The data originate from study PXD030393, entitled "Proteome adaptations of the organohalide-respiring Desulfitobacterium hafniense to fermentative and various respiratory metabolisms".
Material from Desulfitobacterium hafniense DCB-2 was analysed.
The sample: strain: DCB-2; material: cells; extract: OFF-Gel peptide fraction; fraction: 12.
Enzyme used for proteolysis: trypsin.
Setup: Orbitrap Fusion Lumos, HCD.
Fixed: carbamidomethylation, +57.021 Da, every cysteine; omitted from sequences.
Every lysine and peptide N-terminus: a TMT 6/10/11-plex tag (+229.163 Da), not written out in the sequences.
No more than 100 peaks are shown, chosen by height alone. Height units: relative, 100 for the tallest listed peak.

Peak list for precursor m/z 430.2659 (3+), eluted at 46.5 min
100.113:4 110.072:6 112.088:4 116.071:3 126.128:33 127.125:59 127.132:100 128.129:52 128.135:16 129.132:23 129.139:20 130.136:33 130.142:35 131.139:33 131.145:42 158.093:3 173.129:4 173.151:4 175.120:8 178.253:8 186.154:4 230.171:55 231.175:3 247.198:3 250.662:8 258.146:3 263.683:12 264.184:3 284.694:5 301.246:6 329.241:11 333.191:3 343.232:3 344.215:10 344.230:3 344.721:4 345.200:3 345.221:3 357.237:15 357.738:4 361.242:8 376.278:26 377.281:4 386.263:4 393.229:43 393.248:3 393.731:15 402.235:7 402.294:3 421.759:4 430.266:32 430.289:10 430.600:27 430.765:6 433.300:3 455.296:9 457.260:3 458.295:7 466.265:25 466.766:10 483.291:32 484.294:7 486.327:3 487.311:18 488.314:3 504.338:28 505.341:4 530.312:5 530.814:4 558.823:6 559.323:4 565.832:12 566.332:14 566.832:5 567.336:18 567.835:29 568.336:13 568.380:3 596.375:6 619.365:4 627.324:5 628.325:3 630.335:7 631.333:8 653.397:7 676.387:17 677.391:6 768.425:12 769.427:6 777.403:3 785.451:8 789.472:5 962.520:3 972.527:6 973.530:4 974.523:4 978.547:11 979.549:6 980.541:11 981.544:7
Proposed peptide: NRIGDQK (prob. 0.99)
PTMs: only the fixed ones | Elemental formula: C49[13C]8H99N15[15N]2O16 | Calculated mass: 1287.7665 Da | Mass error: +7.3 ppm | Backbone bonds with an ion: 6 of 6 | Protein: 4Fe-4S ferredoxin-type domain-containing protein (Dhaf_3083, B8G045)
Peaks accounted for:
imm(R-NH3)	112.088
tag reporter	126.128
tag reporter	127.125
tag reporter	127.132
tag reporter	128.129
tag reporter	128.135
tag reporter	129.132
tag reporter	129.139
tag reporter	130.136
tag reporter	130.142
tag reporter	131.139
tag reporter	131.145
tag ion	230.171
tag ion 13C	231.175
b2++	250.662
b1+	344.215
y1+	376.278
y1+ 13C	377.281
b5++	393.229
b5++ 13C	393.731
precursor+++	430.266
precursor+++ 13C	430.600
b6++	457.260
b2-NH3+	483.291
b2-NH3+ 13C	484.294
y2-H2O+	486.327
y2-NH3+	487.311
y2-NH3+ 13C	488.314
y2+	504.338
y2+ 13C	505.341
b3-NH3+	596.375
y3+	619.365
b4-NH3+	653.397
y4+	676.387
y4+ 13C	677.391
b5-NH3+	768.425
b5-NH3+ 13C	769.427
b5+	785.451
y5+	789.472